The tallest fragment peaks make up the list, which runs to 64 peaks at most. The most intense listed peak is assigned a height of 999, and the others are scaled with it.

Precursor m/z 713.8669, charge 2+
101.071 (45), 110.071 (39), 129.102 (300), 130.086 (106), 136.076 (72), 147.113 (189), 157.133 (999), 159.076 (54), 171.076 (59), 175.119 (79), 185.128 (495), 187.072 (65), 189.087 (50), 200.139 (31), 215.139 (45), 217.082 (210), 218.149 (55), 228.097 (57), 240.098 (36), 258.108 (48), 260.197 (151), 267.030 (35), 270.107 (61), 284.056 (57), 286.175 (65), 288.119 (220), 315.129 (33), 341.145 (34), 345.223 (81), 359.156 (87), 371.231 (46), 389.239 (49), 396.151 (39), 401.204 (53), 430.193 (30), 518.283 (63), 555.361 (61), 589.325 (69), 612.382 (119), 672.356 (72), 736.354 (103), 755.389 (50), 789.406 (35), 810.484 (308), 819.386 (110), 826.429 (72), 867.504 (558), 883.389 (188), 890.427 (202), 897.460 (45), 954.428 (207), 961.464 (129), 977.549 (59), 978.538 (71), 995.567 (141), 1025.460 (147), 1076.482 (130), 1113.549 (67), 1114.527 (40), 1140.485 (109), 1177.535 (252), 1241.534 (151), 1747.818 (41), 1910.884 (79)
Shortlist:
- GSTGEQGPTGPLGLR (0.99)
Formula: C59H99N19O22
Calculated mass: 1425.7212 Da
Precursor error: -1.4 ppm
Cleavages seen: 7 of 14
From protein: Collagen alpha-2(I) chain isoform X1 (col1a2, Q6IQX2)
Protein positions: 372-386
Species: Danio rerio
Peak labels:
101.071 45 Q immonium
110.071 39 ?
129.102 300 ?
130.086 106 ?
136.076 72 ?
147.113 189 ?
157.133 999 ?
159.076 54 ?
171.076 59 ?
175.119 79 y1
185.128 495 ?
187.072 65 ?
189.087 50 ?
200.139 31 ?
215.139 45 ?
217.082 210 ?
218.149 55 ?
228.097 57 b3-H2O
240.098 36 ?
258.108 48 ?
260.197 151 ?
267.030 35 ?
270.107 61 ?
284.056 57 ?
286.175 65 ?
288.119 220 ?
315.129 33 ?
341.145 34 ?
345.223 81 y3
359.156 87 ?
371.231 46 ?
389.239 49 ?
396.151 39 ?
401.204 53 ?
430.193 30 ?
518.283 63 ?
555.361 61 y5
589.325 69 ?
612.382 119 y6
672.356 72 ?
736.354 103 ?
755.389 50 ?
789.406 35 ?
810.484 308 y8
819.386 110 ?
826.429 72 ?
867.504 558 y9
883.389 188 ?
890.427 202 ?
897.460 45 ?
954.428 207 ?
961.464 129 ?
977.549 59 y10-H2O
978.538 71 y10-NH3
995.567 141 y10
1025.460 147 ?
1076.482 130 ?
1113.549 67 ?
1114.527 40 ?
1140.485 109 ?
1177.535 252 ?
1241.534 151 ?
1747.818 41 ?
1910.884 79 ?

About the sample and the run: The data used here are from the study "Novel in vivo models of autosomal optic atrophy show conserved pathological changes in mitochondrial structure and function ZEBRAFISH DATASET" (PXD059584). The biological source of the sample is Danio rerio. Recorded for this sample: material: larval heads. The digestion used trypsin. Spectra were acquired on Q Exactive. Charge deconvolution was applied to those fragments whose charge was readable.